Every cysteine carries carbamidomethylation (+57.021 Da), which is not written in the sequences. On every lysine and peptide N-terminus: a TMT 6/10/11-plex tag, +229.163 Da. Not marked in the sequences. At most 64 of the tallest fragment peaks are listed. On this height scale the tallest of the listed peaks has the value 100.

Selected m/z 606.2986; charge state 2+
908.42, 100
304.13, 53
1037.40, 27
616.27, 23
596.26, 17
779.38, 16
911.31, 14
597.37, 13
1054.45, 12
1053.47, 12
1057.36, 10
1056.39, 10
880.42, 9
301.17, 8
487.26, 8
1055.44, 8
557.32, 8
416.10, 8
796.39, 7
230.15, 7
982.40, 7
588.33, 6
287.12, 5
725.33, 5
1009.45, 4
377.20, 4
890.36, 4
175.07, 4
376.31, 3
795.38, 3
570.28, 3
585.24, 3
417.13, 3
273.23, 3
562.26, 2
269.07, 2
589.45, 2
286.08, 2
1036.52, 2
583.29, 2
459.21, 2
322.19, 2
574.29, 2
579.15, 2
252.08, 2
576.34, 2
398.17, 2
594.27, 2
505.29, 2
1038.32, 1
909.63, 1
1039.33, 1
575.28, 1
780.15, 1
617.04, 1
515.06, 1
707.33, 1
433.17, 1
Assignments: 175.07 y1 +R; 304.13 y2 +E; 433.17 y3 +E; 596.26 y4 +Y; 725.33 y5 +E; 911.31 y6 +W; 301.17 b1 +A; 487.26 b2 +W; 616.27 b3 +E; 779.38 b4 +Y; 908.42 b5 +E; 1037.40 b6 +E; 286.08 y2-H2O; 287.12 y2-NH3; 416.10 y3-NH3; 890.36 b5-H2O; 273.23 a1; 459.21 a2; 588.33 a3; 880.42 a5; 1009.45 a6; 417.13 y3-NH3 isotope; 1038.32 b6 isotope
Peptide call: AWEYEER [99%]
Modified residues: only the fixed ones | Chemical formula: C52[13C]4H79N12[15N]O17 | Theoretical neutral mass: 1210.5821 Da | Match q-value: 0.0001 | Protein: Nipped-B-like protein (NIPBL, Q6KC79) | Species: Homo sapiens

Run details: The sample was obtained from Homo sapiens. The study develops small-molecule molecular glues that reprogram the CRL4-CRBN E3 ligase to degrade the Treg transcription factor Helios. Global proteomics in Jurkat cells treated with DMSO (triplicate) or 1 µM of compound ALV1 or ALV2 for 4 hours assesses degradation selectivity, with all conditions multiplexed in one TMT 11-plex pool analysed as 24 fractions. Enzyme: trypsin. Mass spectrometer Orbitrap Fusion Lumos, fragmentation CID. MS2 resolution: low (0.5 m/z tolerance).